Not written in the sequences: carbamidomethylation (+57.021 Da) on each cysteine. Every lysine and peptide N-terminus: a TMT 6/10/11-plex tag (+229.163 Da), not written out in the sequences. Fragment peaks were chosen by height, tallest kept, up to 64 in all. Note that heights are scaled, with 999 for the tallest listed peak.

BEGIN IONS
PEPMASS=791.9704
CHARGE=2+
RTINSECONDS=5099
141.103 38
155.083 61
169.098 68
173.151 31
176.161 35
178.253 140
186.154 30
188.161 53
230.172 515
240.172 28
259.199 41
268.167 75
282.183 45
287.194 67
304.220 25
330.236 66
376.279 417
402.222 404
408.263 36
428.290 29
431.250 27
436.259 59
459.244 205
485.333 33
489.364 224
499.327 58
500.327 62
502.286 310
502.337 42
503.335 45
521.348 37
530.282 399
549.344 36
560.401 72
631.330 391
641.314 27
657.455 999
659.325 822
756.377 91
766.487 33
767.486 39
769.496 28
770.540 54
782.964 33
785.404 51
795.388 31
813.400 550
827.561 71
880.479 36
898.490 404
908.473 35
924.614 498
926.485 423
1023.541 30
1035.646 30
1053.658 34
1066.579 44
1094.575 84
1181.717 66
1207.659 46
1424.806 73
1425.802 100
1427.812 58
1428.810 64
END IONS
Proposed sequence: GDGAEPGLPALK, near certain, 99%
Modifications: only the fixed ones
Share of listed intensity explained: 87%
Protein match: Methionyl-tRNA formyltransferase (fmt, B8FS80)
Position in protein: 254-265
Precursor neutral mass: 1581.926 Da
Ions assigned:
int. PA-CO 141.103
int. PG 155.083
int. PA 169.098
whole tag 230.172
a1 259.199
int. PGL 268.167
int. LPA 282.183
b1 287.194
y1 376.279
b2 402.222
a3 431.250
int. PGLPA 436.259
b3 459.244
y2 489.364
a4 502.286
b4 530.282
int. PGLPAL 549.344
y3 560.401
a5 631.330
b5-H2O 641.314
y4 657.455
b5 659.325
b6 756.377
y5 770.540
precursor-H2O 2+ 782.964
a7 785.404
b7-H2O 795.388
b7 813.400
y6 827.561
a8 898.490
b8-H2O 908.473
y7 924.614
b8 926.485
b9 1023.541
y8-H2O 1035.646
y8 1053.658
a10 1066.579
b10 1094.575
y10 1181.717
b11 1207.659

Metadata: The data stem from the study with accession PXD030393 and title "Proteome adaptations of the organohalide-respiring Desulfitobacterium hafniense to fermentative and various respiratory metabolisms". Species sampled: Desulfitobacterium hafniense DCB-2. Sample conditions: strain: DCB-2; material: cells; extract: OFF-Gel peptide fraction; fraction: 01. Protease: trypsin. How were the spectra acquired? On Orbitrap Fusion Lumos, using HCD.